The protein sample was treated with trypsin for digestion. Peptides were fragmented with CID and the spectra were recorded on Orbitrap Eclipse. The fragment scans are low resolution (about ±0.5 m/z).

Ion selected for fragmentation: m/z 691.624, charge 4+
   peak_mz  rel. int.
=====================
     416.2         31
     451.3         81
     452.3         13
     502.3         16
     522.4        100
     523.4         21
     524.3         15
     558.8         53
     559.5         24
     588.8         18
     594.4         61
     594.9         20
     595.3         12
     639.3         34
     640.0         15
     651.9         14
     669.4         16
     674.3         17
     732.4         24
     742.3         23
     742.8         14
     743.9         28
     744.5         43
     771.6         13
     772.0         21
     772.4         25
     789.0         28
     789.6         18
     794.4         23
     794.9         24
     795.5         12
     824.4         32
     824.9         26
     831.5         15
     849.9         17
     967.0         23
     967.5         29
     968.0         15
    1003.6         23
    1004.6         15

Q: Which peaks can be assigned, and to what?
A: 522.4 y2, 451.3 y1, 594.4 b10++, 639.3 y9++, 824.4 y13++, 743.9 b13++, 789.0 y12++, 732.4 b5, 967.0 y16++ or b17-H2O++, 1003.6 b8, 794.4 b14++, 523.4 y2 13C, 588.8 y8++, 669.4 y3, 831.5 b6, 651.9 b11++, 452.3 y1 13C

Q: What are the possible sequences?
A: [+304.2071]-LAADGVGDLADAITESFGSFAK[+304.2071]
Assignment confidence: 99%

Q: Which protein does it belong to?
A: Superoxide dismutase (KY5_2762, A0A291Q7L3), residues 95 to 116.

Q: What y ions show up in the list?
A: y1, y2, y3, y8, y9, y12 and y13.